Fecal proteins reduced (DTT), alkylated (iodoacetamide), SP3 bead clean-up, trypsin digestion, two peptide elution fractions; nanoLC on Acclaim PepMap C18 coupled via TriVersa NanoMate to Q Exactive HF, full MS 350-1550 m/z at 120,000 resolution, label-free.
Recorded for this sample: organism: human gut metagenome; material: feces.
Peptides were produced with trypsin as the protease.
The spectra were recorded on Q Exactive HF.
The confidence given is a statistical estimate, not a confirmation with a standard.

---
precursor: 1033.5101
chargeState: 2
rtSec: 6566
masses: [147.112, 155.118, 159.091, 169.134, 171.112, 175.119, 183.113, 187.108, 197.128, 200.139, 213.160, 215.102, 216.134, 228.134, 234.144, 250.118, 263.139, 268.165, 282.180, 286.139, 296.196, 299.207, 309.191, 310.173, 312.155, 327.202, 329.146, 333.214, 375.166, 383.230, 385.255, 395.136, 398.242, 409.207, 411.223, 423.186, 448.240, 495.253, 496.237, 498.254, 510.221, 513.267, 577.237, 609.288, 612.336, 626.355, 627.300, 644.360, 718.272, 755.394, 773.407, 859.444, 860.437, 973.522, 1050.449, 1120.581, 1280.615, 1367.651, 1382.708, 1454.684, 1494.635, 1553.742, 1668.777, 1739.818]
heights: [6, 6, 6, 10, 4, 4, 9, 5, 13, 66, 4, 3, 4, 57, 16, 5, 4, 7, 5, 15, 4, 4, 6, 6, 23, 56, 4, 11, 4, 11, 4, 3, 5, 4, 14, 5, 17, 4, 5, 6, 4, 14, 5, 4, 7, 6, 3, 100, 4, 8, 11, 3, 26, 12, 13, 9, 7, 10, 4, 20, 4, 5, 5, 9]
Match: NLVADVSSC[Carbamidomethyl]FLSEPVDVSK
How sure: secure, 99%
Theoretical neutral mass: 2065.0038 Da | Error: +0.9 ppm | Share of listed intensity explained: 83% | Bonds covered: 16 of 18 | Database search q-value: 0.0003 | Precursor neutral mass: 2065.006 Da | Stretches of unproven order: N1-L2, P14-V15
Explained peaks:
mz,ion
147.112,y1
169.134,int PV-CO
171.112,int VA
187.108,int VS
197.128,int PV
200.139,a2
213.160,int LV
215.102,int DV
216.134,y2-H2O
228.134,b2
234.144,y2
286.139,int VAD
299.207,a3
309.191,b3-H2O
310.173,b3-NH3
312.155,int PVD
327.202,b3
333.214,y3
395.136,int SC[Carbamidomethyl]F
398.242,b4
411.223,int PVDV
448.240,y4
495.253,b5-H2O
496.237,b5-NH3
498.254,int PVDVS
513.267,b5
612.336,b6
626.355,y6-H2O
644.360,y6
755.394,y7-H2O
773.407,y7
860.437,y8
973.522,y9
1120.581,y10
1280.615,y11
1367.651,y12
1454.684,y13
1553.742,y14
1668.777,y15
1739.818,y16